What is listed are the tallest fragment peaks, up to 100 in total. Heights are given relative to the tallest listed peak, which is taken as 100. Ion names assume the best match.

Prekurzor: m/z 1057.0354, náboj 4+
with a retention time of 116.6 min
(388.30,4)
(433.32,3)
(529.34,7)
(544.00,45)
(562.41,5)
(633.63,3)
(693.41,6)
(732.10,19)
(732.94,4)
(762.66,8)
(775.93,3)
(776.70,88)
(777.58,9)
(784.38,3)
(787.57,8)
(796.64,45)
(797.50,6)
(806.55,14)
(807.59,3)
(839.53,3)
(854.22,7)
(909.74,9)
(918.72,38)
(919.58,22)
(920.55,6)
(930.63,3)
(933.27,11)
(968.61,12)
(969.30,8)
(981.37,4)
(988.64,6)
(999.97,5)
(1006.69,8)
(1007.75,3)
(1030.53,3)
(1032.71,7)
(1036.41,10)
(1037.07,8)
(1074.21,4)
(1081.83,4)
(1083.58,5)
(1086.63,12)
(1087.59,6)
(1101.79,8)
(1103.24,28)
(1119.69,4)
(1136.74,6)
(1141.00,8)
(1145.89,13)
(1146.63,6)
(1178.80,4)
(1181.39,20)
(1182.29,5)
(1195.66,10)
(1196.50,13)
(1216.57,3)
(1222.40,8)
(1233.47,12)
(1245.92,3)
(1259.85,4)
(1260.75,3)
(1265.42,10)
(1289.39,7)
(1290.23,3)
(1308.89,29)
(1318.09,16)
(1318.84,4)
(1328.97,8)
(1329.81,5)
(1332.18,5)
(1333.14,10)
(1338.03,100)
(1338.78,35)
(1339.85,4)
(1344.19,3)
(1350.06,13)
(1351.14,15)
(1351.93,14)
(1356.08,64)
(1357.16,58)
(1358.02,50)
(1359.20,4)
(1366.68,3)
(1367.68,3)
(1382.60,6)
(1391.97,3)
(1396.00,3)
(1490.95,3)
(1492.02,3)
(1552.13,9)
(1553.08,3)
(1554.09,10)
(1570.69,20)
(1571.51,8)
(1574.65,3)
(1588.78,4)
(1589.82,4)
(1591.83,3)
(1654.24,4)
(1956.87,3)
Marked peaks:
* 433.32 = b1
* 529.34 = y4
* 544.00 = y8^2+
* 562.41 = b2
* 693.41 = b3
* 732.10 = y12^2+ or y18^3+
* 776.70 = b8^2+
* 796.64 = y13^2+
* 806.55 = b4
* 807.59 = b4 isotope
* 909.74 = y15-18^2+
* 918.72 = y15^2+
* 933.27 = b11^2+
* 968.61 = b12^2+
* 988.64 = b6-18
* 1006.69 = b6
* 1007.75 = b6 isotope
* 1032.71 = y17^2+
* 1036.41 = y24^3+
* 1081.83 = b14^2+
* 1086.63 = y8
* 1087.59 = y8 isotope
* 1101.79 = b7-18
* 1103.24 = y26^3+
* 1119.69 = b7
* 1145.89 = y19^2+
* 1181.39 = y20^2+
* 1195.66 = b16^2+
* 1265.42 = y30^3+ or b28^3+
* 1289.39 = y22^2+
* 1308.89 = b18-18^2+
* 1318.09 = b18^2+
* 1338.03 = y23^2+
* 1351.14 = b30^3+
* 1552.13 = b8
* 1553.08 = b8 isotope
* 1554.09 = y24^2+
* 1570.69 = b23^2+
* 1591.83 = y13
Proposed peptides: {"[TMTpro]-QEMLLSLK[TMTpro]PSEAPELDEDEGFGDWSQRPEQR": "high, 99%"}
PTMs: a TMTpro tag on the N-terminus and a TMTpro tag on K8
Formula: C171[13C]14H288N44[15N]4O62S
Theoretical neutral mass: 4224.0930 Da
Share of listed intensity explained: 56%
Backbone bonds with an ion: 17 of 30
From protein: Lymphocyte-specific protein 1 (LSP1, P33241)
Protein's organism: Homo sapiens
Observed mass: 4224.112 Da

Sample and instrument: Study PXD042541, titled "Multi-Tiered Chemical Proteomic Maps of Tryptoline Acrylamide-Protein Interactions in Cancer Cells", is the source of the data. Species: Homo sapiens. Human cancer cells treated with alkynylated stereoprobes; labelled proteins enriched and analysed by multiplexed chemoproteomic LC-MS/MS on Orbitrap Fusion/Eclipse. Sample conditions: strain: Ramos; material: cells. Protease for the digest: trypsin. The experiment used CID for fragmentation. Expect fragment mass errors of up to 0.5 m/z.